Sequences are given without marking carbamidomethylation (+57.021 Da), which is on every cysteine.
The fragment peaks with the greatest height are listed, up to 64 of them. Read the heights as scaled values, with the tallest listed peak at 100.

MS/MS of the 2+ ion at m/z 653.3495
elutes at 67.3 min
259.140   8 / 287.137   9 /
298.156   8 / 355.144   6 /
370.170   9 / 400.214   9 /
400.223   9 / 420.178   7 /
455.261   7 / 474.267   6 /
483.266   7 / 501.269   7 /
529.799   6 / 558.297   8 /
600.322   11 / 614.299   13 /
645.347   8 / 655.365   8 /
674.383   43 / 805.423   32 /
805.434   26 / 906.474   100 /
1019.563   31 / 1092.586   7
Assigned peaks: 674.383 = y6; 805.423 = y7 +M; 906.474 = y8 +T; 1019.563 = y9 +I; 287.137 = b4; 400.223 = b5 +I; 501.269 = b6 +T; 483.266 = b6-H2O; 614.299 = b7-H2O; 259.140 = a4
Shortlist: {"SGAAITMAESVIR": 0.90}
Elemental formula: C54H96N16O19S | Theoretical neutral mass: 1304.6758 Da | Mass error: +6.6 ppm | Intensity explained: 68% | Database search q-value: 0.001 | Stretches of unproven order: S1-A4, A8-R13

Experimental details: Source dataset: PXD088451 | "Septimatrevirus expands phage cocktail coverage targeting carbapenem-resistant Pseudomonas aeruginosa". For digestion, trypsin was used. Instrument | timsTOF HT.